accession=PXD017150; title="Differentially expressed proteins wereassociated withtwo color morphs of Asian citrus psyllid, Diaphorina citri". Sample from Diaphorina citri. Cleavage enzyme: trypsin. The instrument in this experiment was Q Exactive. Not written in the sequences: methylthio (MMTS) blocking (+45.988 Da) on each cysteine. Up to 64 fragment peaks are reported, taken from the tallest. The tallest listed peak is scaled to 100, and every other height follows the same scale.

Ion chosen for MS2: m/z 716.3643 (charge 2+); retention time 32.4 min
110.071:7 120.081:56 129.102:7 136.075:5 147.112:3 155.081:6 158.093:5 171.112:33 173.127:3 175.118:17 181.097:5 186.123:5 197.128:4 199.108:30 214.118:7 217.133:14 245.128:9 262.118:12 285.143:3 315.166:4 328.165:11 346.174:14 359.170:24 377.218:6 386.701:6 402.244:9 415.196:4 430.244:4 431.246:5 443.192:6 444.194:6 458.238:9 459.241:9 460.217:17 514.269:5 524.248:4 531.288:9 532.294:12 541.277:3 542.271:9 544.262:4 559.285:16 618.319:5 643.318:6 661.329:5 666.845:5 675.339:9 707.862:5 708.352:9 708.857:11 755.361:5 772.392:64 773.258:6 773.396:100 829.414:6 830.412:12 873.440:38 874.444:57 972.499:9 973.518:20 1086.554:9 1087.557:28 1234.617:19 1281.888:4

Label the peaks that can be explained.
* 175.12 = y1
* 402.24 = y3
* 531.29 = y4
* 618.32 = y5
* 675.34 = y6
* 772.39 = y7
* 386.70 = y7(2+)
* 873.44 = y8
* 972.50 = y9
* 1086.55 = y10
* 199.11 = b2
* 346.17 = b3
* 460.22 = b4
* 559.29 = b5
* 158.09 = y1-17
* 755.36 = y7-17
* 181.10 = b2-18
* 328.17 = b3-18
* 443.19 = b4-17
* 541.28 = b5-18
* 171.11 = a2
* 155.08 = int PG
* 186.12 = int NV-28
* 214.12 = int NV
* 217.13 = int PF-28
* 245.13 = int PF
* 262.12 = int FN
* 315.17 = int NVT
* 359.17 = int PFN
* 458.24 = int PFNV
* 120.08 = immonium F

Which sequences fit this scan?
TPFNVTPGSEQVR
ID confidence: high

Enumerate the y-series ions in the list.
y1, y3, y4, y5, y6, y7, y8, y9 and y10.